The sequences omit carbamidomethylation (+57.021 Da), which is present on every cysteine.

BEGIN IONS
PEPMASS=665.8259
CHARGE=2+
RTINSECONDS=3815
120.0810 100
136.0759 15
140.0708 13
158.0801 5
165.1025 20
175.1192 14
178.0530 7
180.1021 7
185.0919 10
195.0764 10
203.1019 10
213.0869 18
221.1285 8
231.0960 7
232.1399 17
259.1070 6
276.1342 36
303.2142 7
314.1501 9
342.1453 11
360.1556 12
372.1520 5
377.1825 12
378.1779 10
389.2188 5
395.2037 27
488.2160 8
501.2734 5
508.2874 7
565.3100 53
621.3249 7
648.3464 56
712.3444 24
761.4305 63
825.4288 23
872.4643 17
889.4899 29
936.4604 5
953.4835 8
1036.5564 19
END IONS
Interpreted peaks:
120.0810 imm F
136.0759 imm Y
175.1192 y(1)
203.1019 a(2)
213.0869 b(2)-H2O
231.0960 b(2)
232.1399 y(2)
276.1342 int. FQ
360.1556 b(3)-H2O
377.1825 int. TFQ
378.1779 y(3)-NH3
389.2188 int. FQL
395.2037 y(3)
488.2160 b(4)-H2O
508.2874 y(4)
565.3100 y(5)
648.3464 y(6)-CH4SO
712.3444 y(6)
761.4305 y(7)-CH4SO
825.4288 y(7)
889.4899 y(8)-CH4SO
953.4835 y(8)
1036.5564 y(9)-CH4SO
Call: ETFQLM[Oxidation]GLYGR
Conf.: 99%
Modifications: oxidation on M6; Theoretical neutral mass: 1329.6387 Da; Explained intensity: 79%; Backbone bonds with an ion: 9 of 10; Precursor neutral mass: 1329.637 Da; Peptide ends: one end was not made by the enzyme

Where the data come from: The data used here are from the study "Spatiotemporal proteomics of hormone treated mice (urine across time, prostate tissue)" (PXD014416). Taxonomy: Mus musculus. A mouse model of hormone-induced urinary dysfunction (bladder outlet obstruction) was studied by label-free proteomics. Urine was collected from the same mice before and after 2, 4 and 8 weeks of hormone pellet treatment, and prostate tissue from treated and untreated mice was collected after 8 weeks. Proteins were cut into peptides with trypsin. Instrument used: Q Exactive. Fragmentation used: HCD.